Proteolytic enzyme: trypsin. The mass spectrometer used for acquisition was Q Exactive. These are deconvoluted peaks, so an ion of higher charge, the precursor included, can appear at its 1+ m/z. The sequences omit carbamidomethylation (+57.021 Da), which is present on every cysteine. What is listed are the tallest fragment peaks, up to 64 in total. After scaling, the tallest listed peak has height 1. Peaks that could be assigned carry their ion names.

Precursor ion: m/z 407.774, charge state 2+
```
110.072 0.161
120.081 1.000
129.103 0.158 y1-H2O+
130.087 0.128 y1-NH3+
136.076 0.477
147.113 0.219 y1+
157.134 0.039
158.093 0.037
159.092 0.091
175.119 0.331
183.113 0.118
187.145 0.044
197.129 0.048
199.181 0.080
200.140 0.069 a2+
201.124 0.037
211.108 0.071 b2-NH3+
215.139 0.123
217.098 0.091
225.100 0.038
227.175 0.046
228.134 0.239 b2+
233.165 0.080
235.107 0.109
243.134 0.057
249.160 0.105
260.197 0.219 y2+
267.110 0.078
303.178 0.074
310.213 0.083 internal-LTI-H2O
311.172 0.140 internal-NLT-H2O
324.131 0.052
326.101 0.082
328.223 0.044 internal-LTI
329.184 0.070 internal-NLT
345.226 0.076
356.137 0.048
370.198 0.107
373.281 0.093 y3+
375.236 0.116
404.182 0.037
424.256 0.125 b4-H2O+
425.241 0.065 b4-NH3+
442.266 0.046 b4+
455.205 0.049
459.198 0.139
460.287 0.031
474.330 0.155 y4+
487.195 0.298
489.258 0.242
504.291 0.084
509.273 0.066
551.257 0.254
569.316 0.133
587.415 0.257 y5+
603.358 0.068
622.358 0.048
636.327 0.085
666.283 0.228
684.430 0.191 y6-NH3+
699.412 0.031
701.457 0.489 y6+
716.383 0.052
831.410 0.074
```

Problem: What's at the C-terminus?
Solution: K (lysine).

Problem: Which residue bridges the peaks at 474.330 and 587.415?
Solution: Observed difference: 113.085. Matching residue: leucine or isoleucine (L/I). Residue mass: 113.084.

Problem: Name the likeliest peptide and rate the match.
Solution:
  INLTILK, confident

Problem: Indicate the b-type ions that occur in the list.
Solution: b2 and b4.

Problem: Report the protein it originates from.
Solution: Cilia- and flagella-associated protein 52 (Tb11.02.5550, Q384Q0), residues 276 to 282.

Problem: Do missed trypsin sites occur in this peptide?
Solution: None were missed.